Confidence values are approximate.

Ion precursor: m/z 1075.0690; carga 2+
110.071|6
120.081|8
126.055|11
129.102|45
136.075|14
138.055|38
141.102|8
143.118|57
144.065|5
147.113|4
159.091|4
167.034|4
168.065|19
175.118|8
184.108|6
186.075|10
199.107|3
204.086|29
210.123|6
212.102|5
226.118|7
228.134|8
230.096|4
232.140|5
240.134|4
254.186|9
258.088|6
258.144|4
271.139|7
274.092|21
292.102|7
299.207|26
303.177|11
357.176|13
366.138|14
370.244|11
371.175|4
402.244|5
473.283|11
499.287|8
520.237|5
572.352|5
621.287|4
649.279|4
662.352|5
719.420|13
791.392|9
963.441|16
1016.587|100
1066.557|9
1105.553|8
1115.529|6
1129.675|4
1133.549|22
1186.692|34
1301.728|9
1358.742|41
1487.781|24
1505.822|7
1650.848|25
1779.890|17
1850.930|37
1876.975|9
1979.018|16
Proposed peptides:
1. [Carbamidomethyl]-IKAEYEGDGIPTVFVAVAGR, probability 0.80
2. IK[Carbamidomethyl]AEYEGDGIPTVFVAVAGR, probability 0.05
Source protein: Bifunctional phosphoribosylaminoimidazole carboxylase/phosphoribosylaminoimidazole succinocarboxamide synthetase (PAICS, P22234)
Position in protein: 312-331
Species: Homo sapiens
Observed mass: 2148.123 Da
Fragment matches, taking the likeliest candidate: 1016.587 = y(10), 143.118 = a(1), 1358.742 = y(14), 1850.930 = y(18), 1186.692 = y(12), 299.207 = b(2), 1650.848 = y(16), 1487.781 = y(15), 1133.549 = b(10), 1779.890 = y(17), 1979.018 = y(19), 963.441 = b(8), 136.075 = Y immonium, 719.420 = y(7), 473.283 = y(5), 370.244 = b(3), 303.177 = y(3), 791.392 = b(6), 1066.557 = p-NH3^2, 1301.728 = y(13), 228.134 = VAG internal, 175.118 = y(1), 1105.553 = a(10), 499.287 = b(4), 120.081 = F immonium, 1115.529 = b(10)-H2O, 572.352 = y(6), 232.140 = y(2), 402.244 = y(4), 662.352 = b(5), 1129.675 = y(11), 199.107 = PT internal

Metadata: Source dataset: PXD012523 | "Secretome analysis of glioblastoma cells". In terms of species, the sample is from Homo sapiens. Sample details: strain: LN308 glioblastoma cell line; material: conditioned medium (secretome); medium: serum-free DMEM; extract: ethanol-precipitated proteins, tryptic digest. Protein cleavage by trypsin. Note that the instrument was Q Exactive.